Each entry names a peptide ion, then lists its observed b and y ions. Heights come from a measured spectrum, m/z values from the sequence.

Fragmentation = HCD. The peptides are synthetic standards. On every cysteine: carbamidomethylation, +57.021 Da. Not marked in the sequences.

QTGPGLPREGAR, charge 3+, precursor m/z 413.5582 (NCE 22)
230.114:6 "b2+"
294.664:2 "y5++"
303.178:1 "y3+"
343.191:100 "y6++"
399.733:14 "y7++"
428.243:54 "y8++"
476.770:34 "y9++"
505.281:92 "y10++"
555.804:20 "y11++"

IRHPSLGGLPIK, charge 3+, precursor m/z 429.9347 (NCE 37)
147.113:62 "y1+"
204.129:8 "b3++"
252.656:3 "b4++"
260.197:23 "y2+"
270.192:74 "b2+"
296.172:36 "b5++"
352.714:4 "b6++"
357.250:96 "y3+"
381.224:21 "b7++"
407.251:100 "b3+"
409.735:81 "b8++"
466.277:9 "b9++"
470.334:4 "y4+"
504.304:2 "b4+"
527.355:5 "y5+"
584.377:30 "y6+"
591.336:15 "b5+"
697.461:11 "y7+"
704.420:3 "b6+"
761.442:3 "b7+"
784.493:13 "y8+"
818.463:85 "b8+"
881.545:1 "y9+"
931.547:16 "b9+"

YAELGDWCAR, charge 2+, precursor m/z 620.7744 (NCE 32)
175.119:9 "y1+"
235.108:77 "b2+"
246.156:7 "y2+"
364.150:44 "b3+"
406.187:14 "y3+"
439.203:3 "y7++"
477.234:3 "b4+"
592.266:46 "y4+"
707.293:15 "y5+"
764.314:100 "y6+"
877.398:53 "y7+"
1006.441:43 "y8+"
1077.478:18 "y9+"

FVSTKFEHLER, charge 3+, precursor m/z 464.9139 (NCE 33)
175.119:16 "y1+"
247.144:13 "b2+"
277.656:5 "y4++"
304.162:9 "y2+"
334.176:1 "b3+"
415.711:5 "y6++"
417.246:15 "y3+"
479.759:41 "y7++"
530.283:17 "y8++"
554.305:28 "y4+"
573.799:100 "y9++"
623.333:19 "y10++"
683.347:32 "y5+"
830.416:62 "y6+"
958.510:13 "y7+"
1059.558:2 "y8+"

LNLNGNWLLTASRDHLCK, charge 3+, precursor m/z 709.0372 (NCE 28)
147.113:3 "y1+"
228.134:85 "b2+"
307.143:15 "y2+"
341.218:8 "b3+"
420.228:6 "y3+"
455.261:1 "b4+"
544.269:3 "y9++"
557.286:14 "y4+"
600.811:10 "y10++"
657.353:16 "y11++"
750.393:17 "y12++"
807.414:12 "y13++"
828.414:3 "y6+"
835.925:63 "y14++"
892.947:99 "y15++"
915.447:3 "y7+"
949.489:100 "y16++"
986.484:5 "y8+"
989.999:6 "b17++"
1006.510:29 "y17++"
1087.531:9 "y9+"
1200.615:7 "y10+"